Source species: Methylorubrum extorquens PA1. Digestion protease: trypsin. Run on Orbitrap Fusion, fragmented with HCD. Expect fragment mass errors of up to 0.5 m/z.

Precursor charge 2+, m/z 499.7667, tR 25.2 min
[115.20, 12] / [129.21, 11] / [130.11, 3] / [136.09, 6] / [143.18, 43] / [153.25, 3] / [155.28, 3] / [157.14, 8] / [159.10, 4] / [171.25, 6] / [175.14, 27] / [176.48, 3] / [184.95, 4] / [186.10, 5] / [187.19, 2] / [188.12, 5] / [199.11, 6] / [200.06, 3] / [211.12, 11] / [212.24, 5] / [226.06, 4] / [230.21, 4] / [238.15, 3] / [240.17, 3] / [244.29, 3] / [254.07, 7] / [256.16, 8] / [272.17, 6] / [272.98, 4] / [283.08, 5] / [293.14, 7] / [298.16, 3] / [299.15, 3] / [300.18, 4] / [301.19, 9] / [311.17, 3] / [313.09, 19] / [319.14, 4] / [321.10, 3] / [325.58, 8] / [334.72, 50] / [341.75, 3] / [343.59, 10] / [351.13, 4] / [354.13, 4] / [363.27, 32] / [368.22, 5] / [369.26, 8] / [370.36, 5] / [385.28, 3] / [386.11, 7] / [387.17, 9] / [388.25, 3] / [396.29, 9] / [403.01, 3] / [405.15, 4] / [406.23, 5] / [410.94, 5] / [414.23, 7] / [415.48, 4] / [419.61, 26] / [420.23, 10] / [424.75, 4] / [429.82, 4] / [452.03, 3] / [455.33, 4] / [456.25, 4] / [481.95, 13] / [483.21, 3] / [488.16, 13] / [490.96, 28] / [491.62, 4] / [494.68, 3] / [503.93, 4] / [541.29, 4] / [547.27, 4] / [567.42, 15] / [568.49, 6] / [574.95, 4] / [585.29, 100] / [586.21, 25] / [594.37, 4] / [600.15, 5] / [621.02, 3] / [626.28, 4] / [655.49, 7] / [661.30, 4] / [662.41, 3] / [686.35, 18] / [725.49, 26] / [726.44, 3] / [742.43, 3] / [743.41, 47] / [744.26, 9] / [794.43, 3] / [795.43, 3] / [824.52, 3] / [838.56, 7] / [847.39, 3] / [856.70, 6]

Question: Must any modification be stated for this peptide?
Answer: No, nothing to report.

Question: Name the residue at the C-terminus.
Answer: R, that is, arginine.

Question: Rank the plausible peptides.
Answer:
* AALGTPTPDR [99%]

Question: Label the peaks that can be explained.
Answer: 175.14: y(1) +R, 387.17: y(3) +PD, 488.16: y(4) +T, 585.29: y(5) +P, 686.35: y(6) +T, 343.59: y(6)++, 743.41: y(7) +G, 143.18: b(2) +AA, 256.16: b(3) +L, 313.09: b(4) +G, 414.23: b(5) +T, 157.14: y(1)-H2O, 272.17: y(2)-H2O, 334.72: y(6)-H2O++, 363.27: y(7)-H2O++, 238.15: b(3)-H2O, 396.29: b(5)-H2O, 594.37: b(7)-H2O, 115.20: a(2), 490.96: parent-H2O++, 388.25: y(3) 13C, 586.21: y(5) 13C, 744.26: y(7) 13C